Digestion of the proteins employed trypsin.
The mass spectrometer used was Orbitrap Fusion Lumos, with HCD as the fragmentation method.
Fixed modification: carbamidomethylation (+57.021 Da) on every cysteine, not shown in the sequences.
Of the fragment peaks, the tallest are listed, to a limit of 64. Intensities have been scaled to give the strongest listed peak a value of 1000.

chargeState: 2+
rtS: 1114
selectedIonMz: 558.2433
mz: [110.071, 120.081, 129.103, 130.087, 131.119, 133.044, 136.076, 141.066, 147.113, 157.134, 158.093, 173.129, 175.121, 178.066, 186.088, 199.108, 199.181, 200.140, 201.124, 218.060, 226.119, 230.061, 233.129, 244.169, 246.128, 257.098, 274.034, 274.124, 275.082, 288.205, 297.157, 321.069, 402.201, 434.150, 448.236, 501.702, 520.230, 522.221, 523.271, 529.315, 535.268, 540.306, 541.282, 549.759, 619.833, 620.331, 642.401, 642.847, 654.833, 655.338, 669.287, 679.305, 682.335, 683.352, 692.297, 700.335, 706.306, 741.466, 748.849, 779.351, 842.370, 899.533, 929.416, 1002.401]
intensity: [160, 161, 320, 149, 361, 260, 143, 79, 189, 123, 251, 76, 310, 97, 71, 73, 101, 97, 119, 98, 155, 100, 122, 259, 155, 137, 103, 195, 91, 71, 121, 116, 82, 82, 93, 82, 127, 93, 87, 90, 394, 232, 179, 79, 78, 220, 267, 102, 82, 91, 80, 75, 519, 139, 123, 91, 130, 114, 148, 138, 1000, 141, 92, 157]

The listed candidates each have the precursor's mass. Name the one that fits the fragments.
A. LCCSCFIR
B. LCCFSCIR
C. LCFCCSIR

LCCFSCIR, labeled B. Tally of matched b and y ions: 8 for A, 10 for B and 7 for C.

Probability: 99%
Identified fragments: 842.370 [y6], 682.335 [y5], 535.268 [y4], 175.121 [y1], 133.044 [immonium C(cam)], 158.093 [y1-NH3], 274.124 [b2], 120.081 [immonium F], 1002.401 [y7], 246.128 [a2], 448.236 [y3], 501.702 [y7++], 434.150 [b3], 288.205 [y2]
Likely co-fragmented peptide: GCGTVLLSGPR (2+, m/z 558.79): 218.060 [b2], 275.082 [b3], 529.315 [y5], 642.401 [y6], 741.466 [y7], 899.533 [y9]